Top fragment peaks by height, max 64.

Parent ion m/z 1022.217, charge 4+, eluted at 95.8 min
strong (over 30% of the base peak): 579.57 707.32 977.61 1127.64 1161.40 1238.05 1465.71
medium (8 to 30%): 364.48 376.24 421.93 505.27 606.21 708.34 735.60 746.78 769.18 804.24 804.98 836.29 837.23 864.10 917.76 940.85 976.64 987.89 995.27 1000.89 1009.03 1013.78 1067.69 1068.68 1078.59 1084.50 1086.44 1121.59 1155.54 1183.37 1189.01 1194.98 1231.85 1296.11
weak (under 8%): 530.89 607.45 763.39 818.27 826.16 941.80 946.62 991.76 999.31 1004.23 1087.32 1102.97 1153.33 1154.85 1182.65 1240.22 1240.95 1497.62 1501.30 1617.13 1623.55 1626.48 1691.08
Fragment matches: y_1 (376.24) | y_2 (505.27) | y_3 (606.21) | y_4 (707.32) | y_5 (836.29) | y_6 (999.31) | y_7 (1086.44) | y_17++ (1067.69) | y_20++ (1240.22) | b_4++ (364.48) | b_5++ (421.93) | b_8++ (579.57) | b_11++ (746.78) | b_12++ (804.24) | b_18++ (1102.97) | b_18+++ (735.60) | b_19+++ (769.18) | b_21++ (1238.05) | b_22+++ (864.10) | b_24+++ (946.62) | b_25+++ (1000.89) | b_28+++ (1127.64) | y_5-H2O (818.27) | y_4 13C (708.34) | y_7 13C (1087.32)
Top candidate: (tmt)-RLLDDISN(deam)GYDDTEDGGHTLGDC(cam)SYSYETTEK(tmt) (probable, 85%)
PTMs: a TMT 6/10/11-plex tag on the N-terminus, deamidation on N8, carbamidomethylation on C23 and a TMT 6/10/11-plex tag on K32; Elemental formula: C166[13C]8H263N41[15N]2O68S; Theoretical neutral mass: 4084.8373 Da; Explained intensity: 50%; Bonds covered: 18 of 31; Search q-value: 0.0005; Species: Mus musculus; Order taken from the database: R1-D4, I6-N8, G9-D11, T13-D15, G16-H18, L20-G21, C23-S24

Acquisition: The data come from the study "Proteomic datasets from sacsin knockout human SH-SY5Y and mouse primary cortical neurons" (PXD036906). Source organism: Mus musculus. The peptides result from digestion with trypsin. Which fragmentation method? CID. Low-resolution MS/MS; allow 0.5 m/z on fragment masses.